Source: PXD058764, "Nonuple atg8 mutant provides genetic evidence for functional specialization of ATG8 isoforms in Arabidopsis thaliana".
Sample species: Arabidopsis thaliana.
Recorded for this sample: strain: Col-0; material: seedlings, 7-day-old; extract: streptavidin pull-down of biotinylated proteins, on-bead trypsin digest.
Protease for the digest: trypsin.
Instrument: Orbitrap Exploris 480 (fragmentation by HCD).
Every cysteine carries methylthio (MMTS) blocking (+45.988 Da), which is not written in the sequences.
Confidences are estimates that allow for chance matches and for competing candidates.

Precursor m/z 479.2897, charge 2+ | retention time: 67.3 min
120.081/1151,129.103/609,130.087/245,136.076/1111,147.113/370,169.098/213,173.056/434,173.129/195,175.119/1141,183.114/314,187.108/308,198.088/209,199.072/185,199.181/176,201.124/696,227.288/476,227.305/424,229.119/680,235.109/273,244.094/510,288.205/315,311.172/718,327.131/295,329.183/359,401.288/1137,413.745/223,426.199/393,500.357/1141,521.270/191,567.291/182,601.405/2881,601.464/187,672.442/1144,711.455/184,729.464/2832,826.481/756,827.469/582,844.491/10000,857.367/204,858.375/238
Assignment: LN[+0.9840]GATVLLR
Reliability: 99%
Modifications: deamidation on N2
Formula: C42H76N12O13
Precursor error: -0.7 ppm
Order not shown by the fragments: none
Matched peaks: 173.056 N[+0.9840]G internal, 175.119 y1, 201.124 a2, 229.119 b2, 244.094 N[+0.9840]GA internal, 288.205 y2, 329.183 GATV internal, 401.288 y3, 413.745 y8-18^2, 500.357 y4, 601.405 y5, 672.442 y6, 711.455 y7-18, 729.464 y7, 826.481 y8-18, 827.469 y8-17, 844.491 y8